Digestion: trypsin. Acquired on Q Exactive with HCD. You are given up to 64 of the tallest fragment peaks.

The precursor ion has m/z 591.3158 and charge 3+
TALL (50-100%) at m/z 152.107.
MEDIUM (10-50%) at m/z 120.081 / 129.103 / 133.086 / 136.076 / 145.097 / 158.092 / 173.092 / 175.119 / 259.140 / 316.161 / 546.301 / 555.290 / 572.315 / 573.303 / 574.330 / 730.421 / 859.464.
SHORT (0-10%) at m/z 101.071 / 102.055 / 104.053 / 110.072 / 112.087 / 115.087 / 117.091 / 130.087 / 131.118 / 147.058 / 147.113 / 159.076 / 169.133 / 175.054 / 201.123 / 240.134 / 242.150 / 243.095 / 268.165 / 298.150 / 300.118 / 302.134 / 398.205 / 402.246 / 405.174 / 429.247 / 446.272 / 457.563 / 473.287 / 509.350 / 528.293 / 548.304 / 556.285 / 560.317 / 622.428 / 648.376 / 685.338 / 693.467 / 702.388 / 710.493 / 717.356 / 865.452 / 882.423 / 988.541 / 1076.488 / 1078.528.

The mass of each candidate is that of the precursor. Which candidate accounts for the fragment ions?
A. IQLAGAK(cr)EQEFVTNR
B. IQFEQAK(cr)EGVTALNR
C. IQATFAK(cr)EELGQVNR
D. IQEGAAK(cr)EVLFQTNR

B
b and y ions matched: 2 for A, 9 for B, 3 for C and 2 for D.

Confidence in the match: almost certain
Ions assigned:
mz,ion
101.071,imm Q
102.055,imm E
112.087,imm R-NH3
120.081,imm F
158.092,y1-NH3
175.119,y1
242.150,b2
402.246,y3
405.174,internal QFE
473.287,y4
528.293,y9 2+
574.330,y5
717.356,b6
730.421,y7
859.464,y8